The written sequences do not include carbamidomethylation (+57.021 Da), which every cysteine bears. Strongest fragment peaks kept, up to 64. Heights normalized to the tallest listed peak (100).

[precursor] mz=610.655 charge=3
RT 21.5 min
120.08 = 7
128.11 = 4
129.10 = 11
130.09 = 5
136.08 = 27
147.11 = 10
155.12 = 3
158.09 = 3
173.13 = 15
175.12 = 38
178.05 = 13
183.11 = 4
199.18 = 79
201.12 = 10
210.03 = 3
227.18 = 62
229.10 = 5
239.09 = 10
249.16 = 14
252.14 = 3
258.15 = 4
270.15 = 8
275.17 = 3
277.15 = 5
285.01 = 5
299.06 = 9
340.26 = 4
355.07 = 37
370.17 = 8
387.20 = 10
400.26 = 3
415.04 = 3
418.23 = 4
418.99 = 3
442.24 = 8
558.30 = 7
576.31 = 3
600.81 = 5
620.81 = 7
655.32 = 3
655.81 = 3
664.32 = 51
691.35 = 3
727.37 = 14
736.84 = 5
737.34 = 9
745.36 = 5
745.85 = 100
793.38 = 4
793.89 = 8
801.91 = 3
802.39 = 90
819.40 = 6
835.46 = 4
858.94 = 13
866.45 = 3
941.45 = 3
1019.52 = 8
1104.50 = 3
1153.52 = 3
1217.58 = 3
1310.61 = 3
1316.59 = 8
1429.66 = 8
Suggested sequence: LLIYSN[Deamidated]NQRPSGVPDR (confidence 35%); alternatively LLIYSNNQ[Deamidated]RPSGVPDR (confidence 35%); alternatively LLIYSNN[Deamidated]QRPSGVPDR (confidence 25%)
Labelled peaks, assuming the first:
| m/z | ion |
|---|---|
| 136.08 | Imm-Y |
| 158.09 | y1-NH3 |
| 175.12 | y1 |
| 199.18 | a2 |
| 227.18 | b2 |
| 249.16 | internal IY-CO |
| 277.15 | internal IY |
| 340.26 | b3 |
| 370.17 | y3-NH3 |
| 387.20 | y3 |
| 442.24 | y8^2+ |
| 620.81 | y11^2+ |
| 655.32 | y12-H2O^2+ |
| 655.81 | y12-NH3^2+ |
| 664.32 | y12^2+ |
| 727.37 | y7 |
| 736.84 | y13-H2O^2+ |
| 737.34 | y13-NH3^2+ |
| 745.85 | y13^2+ |
| 793.38 | y14-H2O^2+ |
| 802.39 | y14^2+ |
| 858.94 | y15^2+ |
| 866.45 | y8-NH3 |
| 1310.61 | y12-NH3 |

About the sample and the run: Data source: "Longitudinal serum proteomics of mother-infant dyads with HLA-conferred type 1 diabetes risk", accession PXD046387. Species: Homo sapiens. The digest was prepared with trypsin. Instrument = Q Exactive HF; fragmentation = HCD.